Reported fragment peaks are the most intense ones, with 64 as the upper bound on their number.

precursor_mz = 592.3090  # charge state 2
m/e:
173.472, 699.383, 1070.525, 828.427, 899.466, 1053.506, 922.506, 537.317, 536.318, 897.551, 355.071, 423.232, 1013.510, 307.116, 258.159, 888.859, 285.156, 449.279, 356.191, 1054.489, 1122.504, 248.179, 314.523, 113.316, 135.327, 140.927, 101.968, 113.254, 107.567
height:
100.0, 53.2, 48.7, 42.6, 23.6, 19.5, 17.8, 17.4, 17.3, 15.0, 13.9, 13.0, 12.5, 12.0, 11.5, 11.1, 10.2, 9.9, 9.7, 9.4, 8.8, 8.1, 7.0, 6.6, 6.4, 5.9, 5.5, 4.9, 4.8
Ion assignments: 423.232: y(3)+; 536.318: y(4)+; 699.383: y(5)+; 828.427: y(6)+; 899.466: y(7)+; 1013.510: y(8)+; 1070.525: y(9)+; 285.156: b(3)+; 356.191: b(4)+; 258.159: y(2)-H2O+; 1053.506: y(9)-NH3+
Call: IGNAEYLFTR - 99%
Modified residues: none
Monoisotopic mass: 1182.6033 Da
Intensity explained: 50%
Protein match: methionine--tRNA ligase (rar1, B6JZX1)
Organism: Schizosaccharomyces japonicus
Residues the ladder does not order: F8-R10

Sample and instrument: The sample originates from Schizosaccharomyces japonicus. Experimental condition: material: vegetative cells; genotype: parental strain (untagged); treatment: no bait (parental control); extract: streptavidin enrichment of biotinylated proteins. Protease for the digest: trypsin. Precursors were fragmented using HCD; instrument: Orbitrap Fusion.